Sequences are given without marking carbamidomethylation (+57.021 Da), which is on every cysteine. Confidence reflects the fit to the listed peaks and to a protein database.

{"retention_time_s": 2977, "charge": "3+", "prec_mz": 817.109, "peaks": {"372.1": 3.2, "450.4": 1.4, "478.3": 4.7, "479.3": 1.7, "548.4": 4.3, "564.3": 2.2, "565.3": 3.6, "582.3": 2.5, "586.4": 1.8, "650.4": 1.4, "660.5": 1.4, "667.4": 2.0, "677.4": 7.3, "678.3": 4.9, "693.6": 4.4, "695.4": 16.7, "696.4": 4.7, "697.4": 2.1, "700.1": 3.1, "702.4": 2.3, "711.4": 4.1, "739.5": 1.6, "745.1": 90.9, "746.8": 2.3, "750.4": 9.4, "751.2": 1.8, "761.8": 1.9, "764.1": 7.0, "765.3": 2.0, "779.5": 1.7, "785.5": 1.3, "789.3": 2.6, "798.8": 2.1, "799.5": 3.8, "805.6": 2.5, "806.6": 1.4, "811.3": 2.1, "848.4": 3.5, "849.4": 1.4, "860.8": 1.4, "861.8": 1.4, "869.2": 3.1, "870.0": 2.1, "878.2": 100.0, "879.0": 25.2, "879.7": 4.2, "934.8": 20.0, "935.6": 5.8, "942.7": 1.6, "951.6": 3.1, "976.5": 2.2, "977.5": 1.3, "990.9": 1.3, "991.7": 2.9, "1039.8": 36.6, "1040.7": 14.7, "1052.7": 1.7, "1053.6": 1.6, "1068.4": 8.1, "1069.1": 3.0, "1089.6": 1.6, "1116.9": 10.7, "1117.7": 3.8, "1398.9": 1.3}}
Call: CGPGPLLPTSAPVLLQHYPLYR (secure, 99%)
Mods: only the fixed ones
Chemical formula: C114H177N29O29S
Calculated monoisotopic mass: 2448.2988 Da
Explained intensity: 68%
Fragment matches:
m/z 372.1: b4
m/z 548.4: y4
m/z 564.3: b6-H2O
m/z 582.3: b6
m/z 677.4: b7-H2O
m/z 695.4: b7
m/z 696.4: b7 isotope
m/z 700.1: y11 2+
m/z 711.4: y5
m/z 745.1: y20 3+
m/z 848.4: y6
m/z 849.4: y6 isotope
m/z 878.2: y15 2+
m/z 934.8: y16 2+
m/z 951.6: b18 2+
m/z 976.5: y7
m/z 977.5: y7 isotope
m/z 1039.8: y18 2+
m/z 1068.4: y19 2+
m/z 1116.9: y20 2+

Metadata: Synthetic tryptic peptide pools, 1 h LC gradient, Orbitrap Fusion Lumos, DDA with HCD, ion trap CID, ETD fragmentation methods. Sample conditions: run type: standard; material: synthetic tryptic peptide pool. The fragmentation method was CID. The fragment scans are low resolution (about ±0.5 m/z). Sample: chemically synthesised peptides.